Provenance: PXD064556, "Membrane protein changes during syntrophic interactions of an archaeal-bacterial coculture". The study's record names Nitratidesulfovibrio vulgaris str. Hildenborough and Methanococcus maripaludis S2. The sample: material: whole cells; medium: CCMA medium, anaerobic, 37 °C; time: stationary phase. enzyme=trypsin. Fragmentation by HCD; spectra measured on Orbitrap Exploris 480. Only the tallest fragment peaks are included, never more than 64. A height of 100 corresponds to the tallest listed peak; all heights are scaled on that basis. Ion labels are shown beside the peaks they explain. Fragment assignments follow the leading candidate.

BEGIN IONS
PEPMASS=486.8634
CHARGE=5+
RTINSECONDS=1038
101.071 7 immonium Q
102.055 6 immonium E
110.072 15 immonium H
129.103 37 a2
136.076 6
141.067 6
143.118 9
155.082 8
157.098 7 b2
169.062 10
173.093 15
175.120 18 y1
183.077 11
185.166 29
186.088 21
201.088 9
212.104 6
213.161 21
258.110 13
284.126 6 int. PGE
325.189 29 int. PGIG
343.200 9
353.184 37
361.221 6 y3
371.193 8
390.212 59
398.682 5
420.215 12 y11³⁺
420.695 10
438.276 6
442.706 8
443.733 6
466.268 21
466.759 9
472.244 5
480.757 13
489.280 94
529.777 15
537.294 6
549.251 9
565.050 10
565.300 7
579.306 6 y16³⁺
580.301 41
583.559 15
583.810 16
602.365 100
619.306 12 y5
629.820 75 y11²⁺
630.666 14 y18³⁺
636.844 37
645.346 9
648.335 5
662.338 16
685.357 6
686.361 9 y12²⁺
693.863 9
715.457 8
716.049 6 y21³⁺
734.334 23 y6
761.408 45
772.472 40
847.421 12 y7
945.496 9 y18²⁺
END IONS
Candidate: VGQGAKPGIGGHLPGEKIDEEVSR, highly likely
Chemical formula: C104H172N32O35 | Explained intensity: 27% | Species: Nitratidesulfovibrio vulgaris | Neutral mass: 2429.281 Da | Order not fixed by the main ion series: V1-G2, G4-K6, P7-G8, I9-H12, P14-K17, V22-S23
Likely co-fragmented peptide: EAGLLVSQR, 2+, precursor 486.78. Ions: b2 201.088, b3 258.110, b4 371.193, y3 390.212, y4 489.280, y5 602.365, y7 772.472